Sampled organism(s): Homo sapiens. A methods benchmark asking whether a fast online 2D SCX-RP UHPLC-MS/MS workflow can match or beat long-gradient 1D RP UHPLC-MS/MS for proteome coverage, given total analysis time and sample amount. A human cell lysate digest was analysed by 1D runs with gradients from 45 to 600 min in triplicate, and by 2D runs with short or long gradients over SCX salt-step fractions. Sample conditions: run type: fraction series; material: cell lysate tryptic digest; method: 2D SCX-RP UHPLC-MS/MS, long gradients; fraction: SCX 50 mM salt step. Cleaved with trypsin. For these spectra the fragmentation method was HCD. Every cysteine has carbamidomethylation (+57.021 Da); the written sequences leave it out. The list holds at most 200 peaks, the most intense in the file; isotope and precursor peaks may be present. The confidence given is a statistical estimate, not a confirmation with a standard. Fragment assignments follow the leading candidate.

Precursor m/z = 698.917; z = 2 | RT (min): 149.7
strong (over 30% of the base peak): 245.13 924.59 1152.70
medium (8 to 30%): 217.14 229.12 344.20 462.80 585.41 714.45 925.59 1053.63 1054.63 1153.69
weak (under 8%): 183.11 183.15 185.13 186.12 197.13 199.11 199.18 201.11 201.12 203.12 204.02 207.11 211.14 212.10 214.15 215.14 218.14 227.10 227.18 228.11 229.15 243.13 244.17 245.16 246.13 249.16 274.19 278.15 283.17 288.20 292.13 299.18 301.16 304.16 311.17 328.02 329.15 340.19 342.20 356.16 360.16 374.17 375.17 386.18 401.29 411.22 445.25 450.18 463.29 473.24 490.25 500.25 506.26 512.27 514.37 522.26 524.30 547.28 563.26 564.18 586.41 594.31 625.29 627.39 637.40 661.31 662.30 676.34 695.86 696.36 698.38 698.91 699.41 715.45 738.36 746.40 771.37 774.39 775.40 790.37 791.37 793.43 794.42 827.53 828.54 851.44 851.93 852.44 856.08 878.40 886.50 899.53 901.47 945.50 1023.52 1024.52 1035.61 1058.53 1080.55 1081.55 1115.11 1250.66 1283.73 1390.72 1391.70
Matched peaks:
y2 +IR	288.20
y3 +L	401.29
y4 +I	514.37
y5 +A	585.41
y6 +Q[Deamidated]	714.45
y7 +L	827.53
y8 +P	924.59
y8^2+	462.80
y9 +E	1053.63
y10 +V	1152.70
y11 +M	1283.73
b2 +LM	245.13
b3 +V	344.20
b4 +E	473.24
y9-H2O	1035.61
a2	217.14
a4	445.25
prec^2+	698.91
internal-PL-CO	183.15
internal-AI	185.13
internal-EP-CO	199.11
internal-IL-CO	199.18
internal-VE-CO	201.12
internal-PL	211.14
internal-LQ[Deamidated]-CO	215.14
internal-EP	227.10
internal-IL	227.18
internal-VE	229.12
internal-LQ[Deamidated]	243.13
internal-EPL	340.19
internal-MVE	360.16
internal-PLQ[Deamidated]A	411.22
a2 isotope	218.14
b2 isotope	246.13
y8^2+ isotope	463.29
y5 isotope	586.41
prec^2+ isotope	699.41
y6 isotope	715.45
y8 isotope	925.59
y9 isotope	1054.63
y10 isotope	1153.69
Shortlist:
1. LMVEPLQ[Deamidated]AILIR (high)
PTMs: deamidation on Q7
Molecular formula: C64H113N15O17S
Theoretical neutral mass: 1395.8160 Da
Intensity explained: 75%
Cleavages seen: 10 of 11
Source protein: Cullin-2 (CUL2, Q13617)
Species: Homo sapiens
Residues the ladder does not order: I11-R12